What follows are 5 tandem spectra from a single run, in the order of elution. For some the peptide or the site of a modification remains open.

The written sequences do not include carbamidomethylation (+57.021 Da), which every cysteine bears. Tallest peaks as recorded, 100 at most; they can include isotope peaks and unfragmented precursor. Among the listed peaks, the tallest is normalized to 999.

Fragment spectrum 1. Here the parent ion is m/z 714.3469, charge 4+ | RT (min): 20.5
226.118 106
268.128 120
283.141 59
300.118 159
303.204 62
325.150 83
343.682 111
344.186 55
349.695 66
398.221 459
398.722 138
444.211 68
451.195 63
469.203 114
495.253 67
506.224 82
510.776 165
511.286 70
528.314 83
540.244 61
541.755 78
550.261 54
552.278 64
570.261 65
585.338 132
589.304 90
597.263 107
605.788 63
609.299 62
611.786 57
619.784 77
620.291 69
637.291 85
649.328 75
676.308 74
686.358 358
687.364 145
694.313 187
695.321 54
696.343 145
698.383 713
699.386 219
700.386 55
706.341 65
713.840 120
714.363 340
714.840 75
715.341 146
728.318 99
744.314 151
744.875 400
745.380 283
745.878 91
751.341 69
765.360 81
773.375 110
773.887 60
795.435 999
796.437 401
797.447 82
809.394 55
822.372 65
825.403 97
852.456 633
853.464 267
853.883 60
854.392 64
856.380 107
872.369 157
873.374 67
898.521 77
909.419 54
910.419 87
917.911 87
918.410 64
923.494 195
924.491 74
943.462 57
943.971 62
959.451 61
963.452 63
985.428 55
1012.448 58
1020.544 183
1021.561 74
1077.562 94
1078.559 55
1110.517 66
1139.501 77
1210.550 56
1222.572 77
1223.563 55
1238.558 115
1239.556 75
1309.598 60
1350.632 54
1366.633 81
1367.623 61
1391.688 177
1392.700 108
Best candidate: GAP(ox)GEKGEGGP(ox)P(ox)GVAGPP(ox)GGSGPAGPP(ox)GPQGVK 40%
Matched peaks: 226.118 [internal PQ] | 268.128 [internal GPP(ox)] | 283.141 [internal GPQ] | 300.118 [internal P(ox)GE] | 303.204 [y3] | 325.150 [internal GPP(ox)G] | 349.695 [y7 2+] | 398.221 [y8 2+] | 398.722 [y8 2+ M+1] | 444.211 [internal EKGE] | 469.203 [internal PP(ox)GGSG] | 495.253 [internal P(ox)GVAGP] | 510.776 [y11 2+] | 511.286 [y5-NH3] | 528.314 [y5] | 550.261 [internal PP(ox)GPQG] | 552.278 [internal P(ox)GPQGV] | 585.338 [y6] | 619.784 [b14 2+] | 620.291 [b14 2+ M+1] | 696.343 [y16 2+] | 698.383 [y7] | 699.386 [y7 M+1] | 700.386 [y7 M+2] | 744.875 [y17 2+] | 745.380 [y17 2+ M+1] | 745.878 [y17 2+ M+2] | 773.375 [y18 2+] | 795.435 [y8] | 796.437 [y8 M+1] | 797.447 [y8 M+2] | 852.456 [y9] | 853.464 [y9 M+1] | 856.380 [b10] | 917.911 [b22 2+] | 918.410 [b22 2+ M+1] | 923.494 [y10] | 924.491 [y10 M+1] | 943.462 [y22 2+] | 943.971 [y22 2+ M+1] | 1020.544 [y11] | 1077.562 [y12] | 1078.559 [y12 M+1] | 1139.501 [b13] | 1238.558 [b14] | 1239.556 [b14 M+1] | 1309.598 [b15] | 1366.633 [b16] | 1391.688 [y16] | 1392.700 [y16 M+1]

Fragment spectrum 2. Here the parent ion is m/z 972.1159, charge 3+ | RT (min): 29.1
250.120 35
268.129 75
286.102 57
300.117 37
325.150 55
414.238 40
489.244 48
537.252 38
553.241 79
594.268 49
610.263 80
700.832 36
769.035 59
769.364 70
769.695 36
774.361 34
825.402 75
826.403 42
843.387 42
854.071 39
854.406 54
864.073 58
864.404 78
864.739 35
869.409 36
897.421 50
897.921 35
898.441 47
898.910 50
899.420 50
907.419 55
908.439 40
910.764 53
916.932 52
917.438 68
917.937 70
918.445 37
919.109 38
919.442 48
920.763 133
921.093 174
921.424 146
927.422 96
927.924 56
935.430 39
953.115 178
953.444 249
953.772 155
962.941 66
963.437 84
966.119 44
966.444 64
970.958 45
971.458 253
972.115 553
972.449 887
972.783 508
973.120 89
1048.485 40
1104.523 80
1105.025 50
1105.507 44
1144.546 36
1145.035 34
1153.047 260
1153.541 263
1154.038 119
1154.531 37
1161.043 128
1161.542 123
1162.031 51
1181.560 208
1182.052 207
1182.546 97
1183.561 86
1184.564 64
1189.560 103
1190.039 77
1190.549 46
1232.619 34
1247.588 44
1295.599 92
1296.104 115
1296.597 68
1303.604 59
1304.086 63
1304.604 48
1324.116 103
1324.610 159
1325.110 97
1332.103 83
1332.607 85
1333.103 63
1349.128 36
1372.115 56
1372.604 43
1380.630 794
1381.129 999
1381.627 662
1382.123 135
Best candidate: GPP(ox)GPMGPP(ox)GLAGPP(ox)GESGREGAPGAEGSP(ox)GR 65%
Matched peaks: 250.120 [b3-H2O] | 268.129 [b3] | 300.117 [internal P(ox)GE] | 325.150 [b4] | 489.244 [y5] | 553.241 [b6] | 610.263 [b7] | 700.832 [y15 2+] | 843.387 [y9] | 897.421 [y10-NH3] | 898.910 [y19 2+] | 920.763 [y30 3+] | 921.093 [y30 3+ M+1] | 921.424 [y30 3+ M+2] | 927.422 [y20 2+] | 927.924 [y20 2+ M+1] | 953.115 [y31 3+] | 953.444 [y31 3+ M+1] | 953.772 [y31 3+ M+2] | 962.941 [y21 2+] | 963.437 [y21 2+ M+1] | 966.119 [precursor-H2O 3+] | 972.115 [precursor 3+] | 972.449 [precursor 3+ M+1] | 972.783 [precursor 3+ M+2] | 973.120 [precursor 3+ M+3] | 1104.523 [y24 2+] | 1105.025 [y24 2+ M+1] | 1153.047 [y25 2+] | 1153.541 [y25 2+ M+1] | 1154.038 [y25 2+ M+2] | 1154.531 [y25 2+ M+3] | 1181.560 [y26 2+] | 1182.052 [y26 2+ M+1] | 1182.546 [y26 2+ M+2] | 1295.599 [y28 2+] | 1296.104 [y28 2+ M+1] | 1296.597 [y28 2+ M+2] | 1324.116 [y29 2+] | 1324.610 [y29 2+ M+1] | 1325.110 [y29 2+ M+2] | 1372.115 [y30-NH3 2+] | 1380.630 [y30 2+] | 1381.129 [y30 2+ M+1] | 1381.627 [y30 2+ M+2] | 1382.123 [y30 2+ M+3]

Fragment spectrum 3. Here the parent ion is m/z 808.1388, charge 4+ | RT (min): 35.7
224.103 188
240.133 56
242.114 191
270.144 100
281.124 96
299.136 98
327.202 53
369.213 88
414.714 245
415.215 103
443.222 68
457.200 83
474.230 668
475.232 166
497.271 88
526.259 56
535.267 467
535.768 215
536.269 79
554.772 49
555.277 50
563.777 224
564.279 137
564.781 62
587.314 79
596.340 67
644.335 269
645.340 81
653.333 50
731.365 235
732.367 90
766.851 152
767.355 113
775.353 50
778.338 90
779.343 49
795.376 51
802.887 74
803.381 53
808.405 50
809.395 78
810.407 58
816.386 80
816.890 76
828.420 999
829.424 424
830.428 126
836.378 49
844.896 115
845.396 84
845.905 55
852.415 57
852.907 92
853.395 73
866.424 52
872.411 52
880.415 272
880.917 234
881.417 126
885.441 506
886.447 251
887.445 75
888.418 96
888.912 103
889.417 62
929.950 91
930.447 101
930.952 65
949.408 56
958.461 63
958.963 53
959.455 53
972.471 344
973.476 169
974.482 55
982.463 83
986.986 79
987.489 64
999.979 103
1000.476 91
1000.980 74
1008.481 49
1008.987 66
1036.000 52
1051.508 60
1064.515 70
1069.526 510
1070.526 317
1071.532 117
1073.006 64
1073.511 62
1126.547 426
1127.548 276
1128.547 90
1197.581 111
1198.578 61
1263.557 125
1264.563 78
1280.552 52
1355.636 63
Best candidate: GPSGPP(ox)GP(ox)DGNKGEP(ox)GVVGAVGTAGPSGPSGLP(ox)GER 70%
Matched peaks: 224.103 [b3-H2O] | 242.114 [b3] | 270.144 [internal P(ox)GV] | 281.124 [b4-H2O] | 299.136 [b4] | 327.202 [internal VVGA] | 369.213 [internal P(ox)GVV] | 414.714 [y8 2+] | 415.215 [y8 2+ M+1] | 443.222 [y9 2+] | 457.200 [y4-NH3] | 474.230 [y4] | 475.232 [y4 M+1] | 497.271 [internal P(ox)GVVGA] | 526.259 [y11-H2O 2+] | 535.267 [y11 2+] | 535.768 [y11 2+ M+1] | 536.269 [y11 2+ M+2] | 554.772 [y12-H2O 2+] | 555.277 [y12-H2O 2+ M+1] | 563.777 [y12 2+] | 564.279 [y12 2+ M+1] | 564.781 [y12 2+ M+2] | 587.314 [y5] | 644.335 [y6] | 645.340 [y6 M+1] | 731.365 [y7] | 732.367 [y7 M+1] | 828.420 [y8] | 829.424 [y8 M+1] | 830.428 [y8 M+2] | 852.907 [b19 2+] | 885.441 [y9] | 886.447 [y9 M+1] | 887.445 [y9 M+2] | 888.418 [b20 2+] | 888.912 [b20 2+ M+1] | 889.417 [b20 2+ M+2] | 972.471 [y10] | 973.476 [y10 M+1] | 974.482 [y10 M+2] | 1051.508 [y11-H2O] | 1069.526 [y11] | 1070.526 [y11 M+1] | 1071.532 [y11 M+2] | 1126.547 [y12] | 1127.548 [y12 M+1] | 1128.547 [y12 M+2] | 1197.581 [y13] | 1198.578 [y13 M+1] | 1355.636 [y15]

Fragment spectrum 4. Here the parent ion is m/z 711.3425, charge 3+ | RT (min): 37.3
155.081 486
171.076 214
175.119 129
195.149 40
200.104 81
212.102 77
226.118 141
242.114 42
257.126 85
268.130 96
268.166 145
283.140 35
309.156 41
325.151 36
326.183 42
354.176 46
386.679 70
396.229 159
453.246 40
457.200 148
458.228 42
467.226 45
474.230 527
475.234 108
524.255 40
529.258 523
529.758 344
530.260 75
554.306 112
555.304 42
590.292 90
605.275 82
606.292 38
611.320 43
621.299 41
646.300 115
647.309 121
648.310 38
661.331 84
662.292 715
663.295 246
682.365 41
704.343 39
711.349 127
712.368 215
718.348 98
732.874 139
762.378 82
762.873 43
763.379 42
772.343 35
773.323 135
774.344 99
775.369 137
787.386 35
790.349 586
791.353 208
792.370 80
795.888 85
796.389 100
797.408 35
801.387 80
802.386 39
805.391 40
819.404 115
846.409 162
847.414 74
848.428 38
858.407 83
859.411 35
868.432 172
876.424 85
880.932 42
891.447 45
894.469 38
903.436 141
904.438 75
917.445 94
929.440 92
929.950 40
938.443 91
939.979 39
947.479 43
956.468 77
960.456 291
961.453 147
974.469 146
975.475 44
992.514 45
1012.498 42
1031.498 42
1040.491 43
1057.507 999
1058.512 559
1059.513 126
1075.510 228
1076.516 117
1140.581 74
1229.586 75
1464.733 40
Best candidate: GAAGPP(ox)GPPGAAGTPGLQGMP(ox)GER 65%; alternatively GAAGPPGPP(ox)GAAGTPGLQGMP(ox)GER 5%
Too few site-determining ions to place the modification firmly.
Matched peaks for the leading candidate: 155.081 [internal GP] | 171.076 [internal P(ox)G] | 175.119 [y1] | 200.104 [b3] | 226.118 [internal AGP] | 257.126 [b4] | 268.130 [internal GPP(ox)] | 268.166 [internal PGL] | 309.156 [internal GPPG] | 325.151 [internal GPP(ox)G] | 326.183 [a5] | 354.176 [b5] | 386.679 [y7-H2O 2+] | 453.246 [internal PGLQG] | 457.200 [y4-NH3] | 467.226 [b6] | 474.230 [y4] | 475.234 [y4 M+1] | 529.258 [y10 2+] | 529.758 [y10 2+ M+1] | 530.260 [y10 2+ M+2] | 605.275 [y5] | 621.299 [b8] | 662.292 [y6] | 663.295 [y6 M+1] | 711.349 [precursor 3+] | 718.348 [b9] | 772.343 [y7-H2O] | 773.323 [y7-NH3] | 775.369 [b10] | 790.349 [y7] | 791.353 [y7 M+1] | 795.888 [y17-H2O 2+] | 796.389 [y17-H2O 2+ M+1] | 846.409 [b11] | 847.414 [b11 M+1] | 880.932 [y19-H2O 2+] | 903.436 [y8] | 904.438 [y8 M+1] | 917.445 [b12] | 929.440 [y20-H2O 2+] | 929.950 [y20-H2O 2+ M+1] | 956.468 [b13-H2O] | 960.456 [y9] | 961.453 [y9 M+1] | 974.469 [b13] | 975.475 [b13 M+1] | 1040.491 [y10-NH3] | 1057.507 [y10] | 1058.512 [y10 M+1] | 1059.513 [y10 M+2] | 1075.510 [b14] | 1076.516 [b14 M+1] | 1229.586 [b16]

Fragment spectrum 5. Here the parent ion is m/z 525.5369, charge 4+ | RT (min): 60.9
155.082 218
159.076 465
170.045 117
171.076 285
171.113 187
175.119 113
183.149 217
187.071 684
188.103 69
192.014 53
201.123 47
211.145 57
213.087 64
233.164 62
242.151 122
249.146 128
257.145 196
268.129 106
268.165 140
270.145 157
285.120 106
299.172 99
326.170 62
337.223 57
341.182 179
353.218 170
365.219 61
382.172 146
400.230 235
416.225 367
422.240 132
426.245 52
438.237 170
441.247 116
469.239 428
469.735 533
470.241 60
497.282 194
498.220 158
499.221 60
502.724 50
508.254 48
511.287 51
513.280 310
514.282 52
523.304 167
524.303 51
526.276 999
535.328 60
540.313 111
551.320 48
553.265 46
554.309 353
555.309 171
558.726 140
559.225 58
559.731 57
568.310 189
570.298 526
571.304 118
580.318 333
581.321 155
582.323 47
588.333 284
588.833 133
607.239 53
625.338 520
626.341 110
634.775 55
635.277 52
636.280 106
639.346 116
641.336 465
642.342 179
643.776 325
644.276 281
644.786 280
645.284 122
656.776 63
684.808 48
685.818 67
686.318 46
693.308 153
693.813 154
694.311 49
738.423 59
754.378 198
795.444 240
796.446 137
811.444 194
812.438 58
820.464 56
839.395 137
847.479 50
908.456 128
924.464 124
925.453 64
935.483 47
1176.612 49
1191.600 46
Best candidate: GLP(ox)GVAGAVGEPGPLGIAGPP(ox)GAR 60%; alternatively GLP(ox)GVAGAVGEP(ox)GPLGIAGPPGAR 15%
Too few site-determining ions to place the modification firmly.
Matched peaks for the leading candidate: 171.113 [b2] | 175.119 [y1] | 242.151 [internal GIA] | 257.145 [y5 2+] | 268.129 [internal GPP(ox)] | 268.165 [internal GPL] | 270.145 [internal P(ox)GV] | 299.172 [internal VAGA] | 341.182 [b4] | 365.219 [internal PGPL] | 416.225 [y4] | 422.240 [b5-H2O] | 469.239 [internal P(ox)GVAGA] | 470.241 [internal P(ox)GVAGA M+1] | 511.287 [b6] | 513.280 [y5] | 514.282 [y5 M+1] | 540.313 [a7] | 553.265 [y6-NH3] | 568.310 [b7] | 570.298 [y6] | 571.304 [y6 M+1] | 588.333 [y13 2+] | 588.833 [y13 2+ M+1] | 639.346 [b8] | 641.336 [y7] | 642.342 [y7 M+1] | 738.423 [b9] | 795.444 [b10] | 796.446 [b10 M+1] | 811.444 [y9]

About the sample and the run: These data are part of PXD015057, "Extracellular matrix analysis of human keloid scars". The sample under study is from Homo sapiens. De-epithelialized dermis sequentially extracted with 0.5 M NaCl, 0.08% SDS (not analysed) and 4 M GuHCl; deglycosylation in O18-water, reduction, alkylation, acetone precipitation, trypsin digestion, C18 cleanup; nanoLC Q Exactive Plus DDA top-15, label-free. Sample details: material: dermis (de-epithelialized skin); extract: 4 M guanidine hydrochloride (integral ECM fraction). Proteins were cut into peptides with trypsin.